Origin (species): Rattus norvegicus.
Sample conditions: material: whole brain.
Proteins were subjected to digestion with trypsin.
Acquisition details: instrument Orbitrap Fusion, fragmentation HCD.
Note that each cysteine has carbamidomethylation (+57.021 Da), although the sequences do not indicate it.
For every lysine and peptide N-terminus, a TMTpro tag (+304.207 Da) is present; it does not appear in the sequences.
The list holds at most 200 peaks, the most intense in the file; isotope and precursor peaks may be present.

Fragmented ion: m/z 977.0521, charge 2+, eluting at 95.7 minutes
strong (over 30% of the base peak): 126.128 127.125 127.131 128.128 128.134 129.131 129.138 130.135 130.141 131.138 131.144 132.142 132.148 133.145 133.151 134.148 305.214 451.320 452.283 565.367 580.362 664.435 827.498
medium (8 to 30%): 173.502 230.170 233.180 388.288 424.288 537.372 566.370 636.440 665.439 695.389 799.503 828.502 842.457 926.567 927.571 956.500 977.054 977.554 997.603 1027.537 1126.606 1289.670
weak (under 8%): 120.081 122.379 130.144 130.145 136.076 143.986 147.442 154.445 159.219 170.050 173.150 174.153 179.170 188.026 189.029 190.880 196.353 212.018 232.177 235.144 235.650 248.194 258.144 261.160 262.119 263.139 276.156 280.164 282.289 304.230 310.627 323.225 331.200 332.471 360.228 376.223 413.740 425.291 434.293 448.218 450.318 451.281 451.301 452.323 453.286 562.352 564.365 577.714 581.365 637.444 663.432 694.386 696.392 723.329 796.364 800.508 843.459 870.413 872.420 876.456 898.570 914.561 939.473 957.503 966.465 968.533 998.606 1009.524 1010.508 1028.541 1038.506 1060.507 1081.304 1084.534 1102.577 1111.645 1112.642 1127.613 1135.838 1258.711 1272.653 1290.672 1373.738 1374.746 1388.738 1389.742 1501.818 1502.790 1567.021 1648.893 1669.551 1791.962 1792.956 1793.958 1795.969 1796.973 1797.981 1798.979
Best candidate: FLVYVANFDEK
Estimated confidence: firm
Lower-ranked matches: none found
Chemical formula: C81[13C]14H143N15[15N]4O24
Theoretical neutral mass: 1952.0904 Da
Precursor error: -0.4 ppm
Matched intensity: 91%
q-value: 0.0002
From protein: Rab GDP dissociation inhibitor beta (Gdi2, P50399)
Protein positions: 143-153
Precursor neutral mass: 1952.090 Da
Stretches of unproven order: none
Explained peaks: 452.283: b_1+, 565.367: b_2+, 664.435: b_3+, 132.148: reporter, 133.151: reporter, 131.144: reporter, 126.128: reporter, 129.138: reporter, 130.141: reporter, 127.131: reporter, 128.134: reporter, 130.135: reporter, 127.125: reporter, 132.142: reporter, 134.148: reporter, 827.498: b_4+, 128.128: reporter, 131.138: reporter, 129.131: reporter, 133.145: reporter, 580.362: y_2+, 305.214: tag ion, 451.320: y_1+, 424.288: a_1+, 1027.537: y_6+, 926.567: b_5+, 956.500: y_5+, 695.389: y_3+, 842.457: y_4+, 977.054: prec++, 997.603: b_6+, 1289.670: y_8+, 537.372: a_2+, 665.439: b_3+ 13C, 566.370: b_2+ 13C, 636.440: a_3+, 828.502: b_4+ 13C, 1126.606: y_7+, 799.503: a_4+, 977.554: prec++ 13C, 927.571: b_5+ 13C, 453.286: b_1+ 13C, 1111.645: b_7+, 1388.738: y_9+, 562.352: y_2-H2O+, 1290.672: y_8+ 13C, 1028.541: y_6+ 13C, 696.392: y_3+ 13C, 136.076: imm. Y, 898.570: a_5+, 1501.818: y_10+, 452.323: y_1+ 13C, 957.503: y_5+ 13C, 998.606: b_6+ 13C, 263.139: VY internal, 581.365: y_2+ 13C, 1373.738: b_9+, 235.144: VY-CO internal, 376.223: LVY internal, 843.459: y_4+ 13C, 1374.746: b_9+ 13C, 425.291: a_1+ 13C, 637.444: a_3+ 13C, 130.144: reporter, 448.218: YVAN internal, 1502.790: b_10+, 939.473: y_5-NH3+, 120.081: imm. F, 1127.613: y_7+ 13C, 1389.742: y_9+ 13C, 1009.524: y_6-H2O+, 1112.642: b_7+ 13C, 1258.711: b_8+, 130.145: reporter, 800.508: a_4+ 13C, 434.293: y_1-NH3+, 968.533: prec-NH3++, 1010.508: y_6-NH3+, 1272.653: y_8-NH3+, 262.119: NF internal